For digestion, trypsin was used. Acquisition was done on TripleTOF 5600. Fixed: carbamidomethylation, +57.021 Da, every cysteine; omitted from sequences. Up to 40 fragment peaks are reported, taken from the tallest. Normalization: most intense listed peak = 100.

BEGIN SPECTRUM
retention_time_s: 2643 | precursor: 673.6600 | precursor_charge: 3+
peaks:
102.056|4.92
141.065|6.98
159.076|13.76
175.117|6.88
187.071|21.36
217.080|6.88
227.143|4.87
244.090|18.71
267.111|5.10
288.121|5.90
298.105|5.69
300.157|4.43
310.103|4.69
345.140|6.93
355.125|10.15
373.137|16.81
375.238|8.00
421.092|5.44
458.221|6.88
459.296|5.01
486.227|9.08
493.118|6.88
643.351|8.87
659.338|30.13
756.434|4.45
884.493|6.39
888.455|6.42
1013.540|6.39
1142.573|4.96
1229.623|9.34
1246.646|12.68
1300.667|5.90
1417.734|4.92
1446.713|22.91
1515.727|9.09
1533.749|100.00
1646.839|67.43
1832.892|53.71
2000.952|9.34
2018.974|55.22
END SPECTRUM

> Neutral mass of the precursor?
First m/z − 1.00728, then × 3: 2017.958 Da.

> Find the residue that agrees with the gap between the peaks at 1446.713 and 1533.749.
A gap of 87.036 fits serine (S), residue mass 87.032.

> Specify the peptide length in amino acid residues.
18 residues in total.

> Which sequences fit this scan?
GEGEISEASEEQIRELSR
Confidence in the match: near certain, 99%

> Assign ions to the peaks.
imm E 102.056
a2 159.076
y1 175.117
b2 187.071
internal-SE 217.080
b3 244.090
internal-SEA 288.121
internal-GEI 300.157
a4 345.140
b4-H2O 355.125
b4 373.137
y3 375.238
b5 486.227
y5-NH3 643.351
y11^2+ 659.338
y6-NH3 756.434
y7-NH3 884.493
y15^2+ 888.455
y8-NH3 1013.540
y9-NH3 1142.573
y10-NH3 1229.623
y10 1246.646
y11-NH3 1300.667
y12 1446.713
y13-H2O 1515.727
y13 1533.749
y14 1646.839
y16 1832.892
precursor 2018.974

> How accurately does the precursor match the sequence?
Expected m/z 673.6590; deviation +1.4 ppm.

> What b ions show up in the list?
b2, b3, b4 and b5.

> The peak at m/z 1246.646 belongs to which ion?
Peak at m/z 1246.646, assigned y10: the last 10 residues (SEEQIRELSR), charge 1+.